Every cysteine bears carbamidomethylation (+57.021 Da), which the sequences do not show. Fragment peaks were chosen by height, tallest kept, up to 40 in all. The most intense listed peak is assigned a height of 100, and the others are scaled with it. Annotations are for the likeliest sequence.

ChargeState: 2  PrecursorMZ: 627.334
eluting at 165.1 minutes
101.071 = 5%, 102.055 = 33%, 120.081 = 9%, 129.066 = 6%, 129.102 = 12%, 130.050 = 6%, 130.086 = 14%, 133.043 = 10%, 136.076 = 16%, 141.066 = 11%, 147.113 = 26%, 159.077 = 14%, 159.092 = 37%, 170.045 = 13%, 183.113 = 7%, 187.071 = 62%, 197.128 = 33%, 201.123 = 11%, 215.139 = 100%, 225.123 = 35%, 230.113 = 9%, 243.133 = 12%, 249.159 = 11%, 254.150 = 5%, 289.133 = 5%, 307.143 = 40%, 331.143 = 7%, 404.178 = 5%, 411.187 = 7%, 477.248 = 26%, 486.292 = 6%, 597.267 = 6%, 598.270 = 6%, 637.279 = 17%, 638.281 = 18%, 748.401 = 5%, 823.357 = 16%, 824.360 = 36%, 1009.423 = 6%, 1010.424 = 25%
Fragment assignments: {"y1-H2O": 129.102, "y1-NH3": 130.086, "imm. C(cam)": 133.043, "imm. Y": 136.076, "b2-H2O": 141.066, "y1": 147.113, "b2": 159.077, "b3": 230.113, "y7": 748.401}
Call: SAALYGGTCLLK (probable, 90%)
Mods: only the fixed ones
Elemental formula: C55H92N14O17S
Calculated monoisotopic mass: 1252.6486 Da
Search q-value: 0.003
Measured neutral mass: 1252.653 Da
Likely also present: ELGEWCGLCK, charge 2, m/z 626.28; its peaks: b2 243.133, y2 307.143, y4 477.248, y5 637.279, y6 823.357, y8 1009.423

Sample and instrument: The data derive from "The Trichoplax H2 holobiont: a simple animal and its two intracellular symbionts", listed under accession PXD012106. Biological source: Trichoplax sp. H2. Recorded for this sample: material: whole animals. Digestion enzyme: trypsin. Mass spectrometer: Q Exactive. Fragmentation method: HCD.